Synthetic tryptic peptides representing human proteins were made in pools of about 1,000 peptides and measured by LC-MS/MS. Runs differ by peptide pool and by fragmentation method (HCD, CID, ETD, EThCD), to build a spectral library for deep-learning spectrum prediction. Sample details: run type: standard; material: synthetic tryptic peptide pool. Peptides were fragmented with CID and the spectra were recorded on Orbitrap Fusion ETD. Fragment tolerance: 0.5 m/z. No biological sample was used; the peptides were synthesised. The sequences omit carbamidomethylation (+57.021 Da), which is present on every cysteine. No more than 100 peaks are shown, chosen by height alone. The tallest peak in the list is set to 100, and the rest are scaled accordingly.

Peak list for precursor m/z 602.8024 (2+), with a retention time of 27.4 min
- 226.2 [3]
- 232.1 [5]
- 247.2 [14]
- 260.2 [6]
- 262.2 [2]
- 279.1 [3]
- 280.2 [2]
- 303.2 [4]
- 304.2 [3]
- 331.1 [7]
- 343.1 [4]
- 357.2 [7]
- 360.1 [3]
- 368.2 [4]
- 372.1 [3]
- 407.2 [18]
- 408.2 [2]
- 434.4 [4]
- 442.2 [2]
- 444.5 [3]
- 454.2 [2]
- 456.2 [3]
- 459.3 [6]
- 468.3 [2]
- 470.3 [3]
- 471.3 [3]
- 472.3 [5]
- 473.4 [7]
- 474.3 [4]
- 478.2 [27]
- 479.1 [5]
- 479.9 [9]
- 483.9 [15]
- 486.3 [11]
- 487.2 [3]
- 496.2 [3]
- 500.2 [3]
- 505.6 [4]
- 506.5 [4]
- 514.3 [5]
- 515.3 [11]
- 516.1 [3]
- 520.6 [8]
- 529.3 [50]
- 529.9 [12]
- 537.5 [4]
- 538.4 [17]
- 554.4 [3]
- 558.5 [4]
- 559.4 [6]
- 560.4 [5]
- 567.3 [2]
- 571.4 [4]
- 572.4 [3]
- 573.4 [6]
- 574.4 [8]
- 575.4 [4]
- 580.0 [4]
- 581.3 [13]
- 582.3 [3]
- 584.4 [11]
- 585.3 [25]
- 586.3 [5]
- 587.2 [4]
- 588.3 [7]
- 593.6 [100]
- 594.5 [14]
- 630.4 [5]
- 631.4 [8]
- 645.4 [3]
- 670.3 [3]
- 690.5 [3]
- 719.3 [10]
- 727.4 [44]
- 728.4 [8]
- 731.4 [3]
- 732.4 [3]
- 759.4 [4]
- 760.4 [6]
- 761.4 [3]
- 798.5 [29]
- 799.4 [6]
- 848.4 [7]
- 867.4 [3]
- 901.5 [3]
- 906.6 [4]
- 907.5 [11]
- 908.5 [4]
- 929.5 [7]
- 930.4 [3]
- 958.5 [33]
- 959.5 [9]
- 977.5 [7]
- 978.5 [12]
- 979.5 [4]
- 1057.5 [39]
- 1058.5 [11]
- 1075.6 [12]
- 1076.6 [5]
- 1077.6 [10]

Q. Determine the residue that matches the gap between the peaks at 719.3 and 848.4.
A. Gap 129.1: glutamate (E), residue mass 129.0.

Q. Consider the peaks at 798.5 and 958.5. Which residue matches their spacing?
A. The gap amounts to 160.0; the matching residue is cysteine (C) with carbamidomethylation at residue mass 160.0.

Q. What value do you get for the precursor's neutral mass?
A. It comes to 1203.590 Da, via (m/z − 1.00728) × 2.

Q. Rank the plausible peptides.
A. KVEELQACVE
Match confidence: 99%

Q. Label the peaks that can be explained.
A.
247.2 → y(2)
407.2 → y(3)
478.2 → y(4)
719.3 → y(6)
848.4 → y(7)
977.5 → y(8)
357.2 → b(3)
486.3 → b(4)
727.4 → b(6)
798.5 → b(7)
958.5 → b(8)
479.9 → b(8) 2+
1057.5 → b(9)
529.3 → b(9) 2+
588.3 → y(5)-H2O
468.3 → b(4)-H2O
581.3 → b(5)-H2O
593.6 → precursor-H2O 2+
408.2 → y(3) isotope
479.1 → y(4) isotope
487.2 → b(4) isotope
728.4 → b(6) isotope
799.4 → b(7) isotope

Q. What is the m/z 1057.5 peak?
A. Ion b(9) is the peak at m/z 1057.5: the first 9 residues (KVEELQACV), charge 1+.

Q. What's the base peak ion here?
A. At m/z 593.6: precursor-H2O 2+, corresponding to the whole peptide after loss of water.